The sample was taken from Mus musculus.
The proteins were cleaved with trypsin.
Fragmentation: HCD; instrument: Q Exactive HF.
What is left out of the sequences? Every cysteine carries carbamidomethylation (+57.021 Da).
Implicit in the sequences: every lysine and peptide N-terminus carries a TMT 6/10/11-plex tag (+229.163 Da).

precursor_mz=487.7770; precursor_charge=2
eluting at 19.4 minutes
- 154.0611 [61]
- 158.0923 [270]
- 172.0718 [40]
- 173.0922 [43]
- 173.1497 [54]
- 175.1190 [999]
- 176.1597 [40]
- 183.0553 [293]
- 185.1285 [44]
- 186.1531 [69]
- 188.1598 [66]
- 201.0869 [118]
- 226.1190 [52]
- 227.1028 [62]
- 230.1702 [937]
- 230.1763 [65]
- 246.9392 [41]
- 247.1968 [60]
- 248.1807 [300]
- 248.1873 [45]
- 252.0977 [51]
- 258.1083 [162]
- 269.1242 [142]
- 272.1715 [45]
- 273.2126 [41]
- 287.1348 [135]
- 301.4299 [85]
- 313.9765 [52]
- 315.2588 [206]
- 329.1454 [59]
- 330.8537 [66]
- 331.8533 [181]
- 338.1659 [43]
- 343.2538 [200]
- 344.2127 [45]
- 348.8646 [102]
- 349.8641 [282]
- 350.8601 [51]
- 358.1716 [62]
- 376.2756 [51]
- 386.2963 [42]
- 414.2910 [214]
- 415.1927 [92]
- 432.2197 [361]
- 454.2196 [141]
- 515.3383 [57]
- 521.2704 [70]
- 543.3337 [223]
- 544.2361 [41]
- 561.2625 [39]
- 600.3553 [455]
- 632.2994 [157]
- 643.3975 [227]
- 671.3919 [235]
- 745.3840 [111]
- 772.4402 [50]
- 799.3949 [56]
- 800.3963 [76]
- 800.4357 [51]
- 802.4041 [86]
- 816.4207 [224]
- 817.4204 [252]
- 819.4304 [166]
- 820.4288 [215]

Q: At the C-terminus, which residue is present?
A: Arginine [R].

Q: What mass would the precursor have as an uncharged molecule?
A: Neutral mass = 2 × (m/z − 1.00728) = 973.539 Da.

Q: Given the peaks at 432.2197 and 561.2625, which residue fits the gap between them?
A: Observed 129.0428, residue mass 129.0426, matched to glutamate (E).

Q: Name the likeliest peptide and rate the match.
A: LAEGAER
Est. probability: 99%

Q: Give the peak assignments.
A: y1-17 (158.0923), int(AE-28) (173.0922), y1 (175.1190), int(AE) (201.0869), tag ion (230.1702), int(AEG) (258.1083), y2-17 (287.1348), a1 (315.2588), int(AEGA) (329.1454), b1 (343.2538), y3-17 (358.1716), a2 (386.2963), b2 (414.2910), y4-17 (415.1927), y4 (432.2197), a3 (515.3383), b3 (543.3337), y5-17 (544.2361), y5 (561.2625), b4 (600.3553), y6 (632.2994), a5 (643.3975), b5 (671.3919), a6 (772.4402), b6 (800.4357)

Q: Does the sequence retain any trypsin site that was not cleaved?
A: It has none.

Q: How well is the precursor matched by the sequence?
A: That is an error of -0.1 ppm, since the calculated m/z is 487.7771.